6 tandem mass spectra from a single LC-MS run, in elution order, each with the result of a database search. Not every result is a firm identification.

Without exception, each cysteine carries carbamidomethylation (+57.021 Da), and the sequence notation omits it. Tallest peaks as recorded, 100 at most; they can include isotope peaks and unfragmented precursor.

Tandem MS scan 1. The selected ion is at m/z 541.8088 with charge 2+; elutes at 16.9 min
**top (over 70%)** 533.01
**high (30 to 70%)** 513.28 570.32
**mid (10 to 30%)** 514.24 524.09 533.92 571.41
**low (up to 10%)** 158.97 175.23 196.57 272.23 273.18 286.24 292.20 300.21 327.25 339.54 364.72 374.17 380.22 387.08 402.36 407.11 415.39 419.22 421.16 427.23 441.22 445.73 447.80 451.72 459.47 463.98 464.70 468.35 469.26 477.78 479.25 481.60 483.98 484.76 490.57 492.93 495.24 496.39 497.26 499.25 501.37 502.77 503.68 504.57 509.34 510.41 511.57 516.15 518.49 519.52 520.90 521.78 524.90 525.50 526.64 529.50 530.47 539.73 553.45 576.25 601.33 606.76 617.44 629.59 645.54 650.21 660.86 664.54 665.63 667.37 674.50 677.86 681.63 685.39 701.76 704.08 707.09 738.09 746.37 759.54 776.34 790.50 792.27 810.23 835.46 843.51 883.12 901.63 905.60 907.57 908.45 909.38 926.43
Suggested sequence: QLRDPAVQR
ID confidence: moderate
Observed mass: 1081.603 Da
Assigned peaks:
380.22 → b3-H2O
477.78 → y8 2+
495.24 → b4-H2O
513.28 → b4
514.24 → b4 isotope
533.01 → p-H2O 2+
570.32 → y5
571.41 → y5 isotope
685.39 → y6
908.45 → b8
909.38 → b8 isotope

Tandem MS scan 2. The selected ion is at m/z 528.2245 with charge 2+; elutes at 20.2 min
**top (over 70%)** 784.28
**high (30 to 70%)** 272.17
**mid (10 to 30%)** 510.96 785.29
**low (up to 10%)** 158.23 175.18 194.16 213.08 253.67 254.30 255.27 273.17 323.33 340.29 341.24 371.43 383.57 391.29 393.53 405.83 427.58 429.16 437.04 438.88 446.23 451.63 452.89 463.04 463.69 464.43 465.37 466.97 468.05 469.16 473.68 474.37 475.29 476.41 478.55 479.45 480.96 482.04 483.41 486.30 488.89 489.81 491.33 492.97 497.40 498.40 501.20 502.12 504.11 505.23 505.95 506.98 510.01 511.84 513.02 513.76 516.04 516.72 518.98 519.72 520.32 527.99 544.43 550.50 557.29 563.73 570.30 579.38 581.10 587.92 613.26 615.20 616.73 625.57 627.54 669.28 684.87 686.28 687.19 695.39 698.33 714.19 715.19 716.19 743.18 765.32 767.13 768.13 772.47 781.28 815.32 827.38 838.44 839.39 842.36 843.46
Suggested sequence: unassigned
Observed mass: 1054.434 Da

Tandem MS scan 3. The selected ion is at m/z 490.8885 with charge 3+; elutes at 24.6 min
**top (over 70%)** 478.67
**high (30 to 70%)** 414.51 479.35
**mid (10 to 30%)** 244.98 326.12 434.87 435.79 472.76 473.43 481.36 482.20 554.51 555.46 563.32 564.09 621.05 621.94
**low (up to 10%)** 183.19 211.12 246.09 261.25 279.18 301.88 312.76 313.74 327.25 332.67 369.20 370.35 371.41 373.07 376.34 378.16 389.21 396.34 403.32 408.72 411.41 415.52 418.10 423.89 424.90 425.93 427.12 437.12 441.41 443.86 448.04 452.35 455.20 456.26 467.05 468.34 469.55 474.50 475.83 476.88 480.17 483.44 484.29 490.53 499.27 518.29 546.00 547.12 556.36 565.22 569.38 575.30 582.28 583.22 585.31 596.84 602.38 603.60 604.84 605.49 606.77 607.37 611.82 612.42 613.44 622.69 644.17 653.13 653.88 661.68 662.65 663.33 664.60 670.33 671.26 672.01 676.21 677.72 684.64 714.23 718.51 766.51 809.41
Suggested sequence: unassigned
Observed mass: 1469.644 Da

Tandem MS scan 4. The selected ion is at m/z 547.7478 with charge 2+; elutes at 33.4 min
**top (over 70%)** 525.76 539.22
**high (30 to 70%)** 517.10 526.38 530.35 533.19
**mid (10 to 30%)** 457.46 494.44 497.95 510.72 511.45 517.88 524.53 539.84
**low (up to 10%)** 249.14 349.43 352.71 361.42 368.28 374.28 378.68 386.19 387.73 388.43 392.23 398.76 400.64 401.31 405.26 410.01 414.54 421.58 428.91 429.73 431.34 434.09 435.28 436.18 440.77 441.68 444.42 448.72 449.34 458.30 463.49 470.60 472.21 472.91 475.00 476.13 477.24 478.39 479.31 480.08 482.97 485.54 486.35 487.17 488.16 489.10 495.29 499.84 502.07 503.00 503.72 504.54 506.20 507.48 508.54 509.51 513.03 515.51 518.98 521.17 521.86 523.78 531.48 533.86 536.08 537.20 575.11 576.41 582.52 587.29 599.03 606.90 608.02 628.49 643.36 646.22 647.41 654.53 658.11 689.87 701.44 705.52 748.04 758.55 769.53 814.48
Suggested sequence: no confident match
Observed mass: 1093.481 Da

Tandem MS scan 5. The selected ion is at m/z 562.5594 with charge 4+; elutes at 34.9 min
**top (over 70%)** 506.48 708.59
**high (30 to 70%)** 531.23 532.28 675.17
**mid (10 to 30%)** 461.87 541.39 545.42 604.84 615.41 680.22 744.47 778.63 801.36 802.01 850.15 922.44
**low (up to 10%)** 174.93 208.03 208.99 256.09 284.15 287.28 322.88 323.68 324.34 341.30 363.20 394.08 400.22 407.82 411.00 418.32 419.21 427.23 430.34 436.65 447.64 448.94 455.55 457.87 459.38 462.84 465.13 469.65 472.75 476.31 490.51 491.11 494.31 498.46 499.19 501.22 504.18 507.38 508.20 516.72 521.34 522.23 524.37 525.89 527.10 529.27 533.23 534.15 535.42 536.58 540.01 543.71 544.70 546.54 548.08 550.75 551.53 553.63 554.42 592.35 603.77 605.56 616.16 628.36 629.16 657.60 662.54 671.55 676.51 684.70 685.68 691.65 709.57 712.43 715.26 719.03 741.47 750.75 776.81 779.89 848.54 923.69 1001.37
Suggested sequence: QPPLLPWGEGLHPYKPVYR
ID confidence: very high
Mods: none
Precursor error: +3.8 ppm
Protein's organism: Trypanosoma brucei
Observed mass: 2246.208 Da
Assigned peaks:
419.21 → b4-NH3 or y3-H2O
461.87 → y7 2+
531.23 → b5-H2O
532.28 → b5-NH3
533.23 → b5-NH3 isotope
604.84 → y15 3+
615.41 → y10 2+
662.54 → y5
675.17 → y17 3+
680.22 → y11 2+
708.59 → y12 2+
801.36 → y13 2+
850.15 → y14 2+
922.44 → y7

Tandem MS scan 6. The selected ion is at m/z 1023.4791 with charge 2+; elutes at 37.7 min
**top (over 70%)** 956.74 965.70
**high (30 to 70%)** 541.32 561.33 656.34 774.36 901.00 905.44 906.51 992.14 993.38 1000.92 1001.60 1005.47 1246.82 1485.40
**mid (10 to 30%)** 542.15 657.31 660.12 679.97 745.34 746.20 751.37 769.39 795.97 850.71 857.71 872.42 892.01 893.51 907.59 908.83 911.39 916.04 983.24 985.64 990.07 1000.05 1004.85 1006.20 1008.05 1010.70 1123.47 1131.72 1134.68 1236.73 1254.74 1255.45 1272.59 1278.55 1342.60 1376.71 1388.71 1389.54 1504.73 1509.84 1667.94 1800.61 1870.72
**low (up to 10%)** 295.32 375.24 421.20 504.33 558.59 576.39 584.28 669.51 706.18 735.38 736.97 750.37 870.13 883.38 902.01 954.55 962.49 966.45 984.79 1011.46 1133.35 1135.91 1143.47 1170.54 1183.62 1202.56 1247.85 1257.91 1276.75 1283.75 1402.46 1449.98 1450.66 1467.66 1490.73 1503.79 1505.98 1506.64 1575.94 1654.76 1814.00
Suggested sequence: none found
Observed mass: 2044.944 Da

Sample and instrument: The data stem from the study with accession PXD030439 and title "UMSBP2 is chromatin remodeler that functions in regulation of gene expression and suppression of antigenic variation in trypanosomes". This one is from Trypanosoma brucei. Conditions of this sample: material: cell lysate; treatment: affinity pull-down with TbUMSBP2 bait; extract: high-salt eluate, SDS-PAGE gel band, tryptic digest. Proteolytic enzyme: trypsin. Instrument used: LTQ Orbitrap. Fragmentation used: CID. Expect fragment mass errors of up to 0.5 m/z.